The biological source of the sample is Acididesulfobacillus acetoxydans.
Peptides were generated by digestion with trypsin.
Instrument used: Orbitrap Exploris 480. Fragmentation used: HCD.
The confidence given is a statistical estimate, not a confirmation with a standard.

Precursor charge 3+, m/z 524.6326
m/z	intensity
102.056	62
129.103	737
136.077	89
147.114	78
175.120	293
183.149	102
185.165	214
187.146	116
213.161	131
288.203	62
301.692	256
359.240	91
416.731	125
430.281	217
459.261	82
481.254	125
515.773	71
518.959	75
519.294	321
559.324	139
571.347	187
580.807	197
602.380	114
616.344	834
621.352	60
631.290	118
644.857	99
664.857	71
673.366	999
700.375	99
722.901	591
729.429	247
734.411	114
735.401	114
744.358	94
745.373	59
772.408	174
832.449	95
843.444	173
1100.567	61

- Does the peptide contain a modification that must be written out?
  The answer is no.

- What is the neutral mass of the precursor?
  1570.876 Da, where the mass equals 3 times (m/z − 1.00728).

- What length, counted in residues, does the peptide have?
  Peptide length = 15 residues.

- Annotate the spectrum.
  102.056  Imm-E
175.120  y1
185.165  a2
213.161  b2
288.203  y2
359.240  y3
430.281  y4
518.959  parent-NH3³⁺
559.324  y5
616.344  y6
729.429  y7
772.408  b7
843.444  b8
1100.567  y11

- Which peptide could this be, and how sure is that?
  VLMKGNEALGEAAIR
ID confidence: 90%

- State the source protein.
  Ketoisovalerate oxidoreductase subunit VorB (DEACI_2534, A0A8S0W3Y4), residues 4 to 18.

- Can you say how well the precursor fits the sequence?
  Using the theoretical m/z of 524.6240, one obtains an error of +16.4 ppm.

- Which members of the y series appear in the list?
  y1, y2, y3, y4, y5, y6, y7 and y11.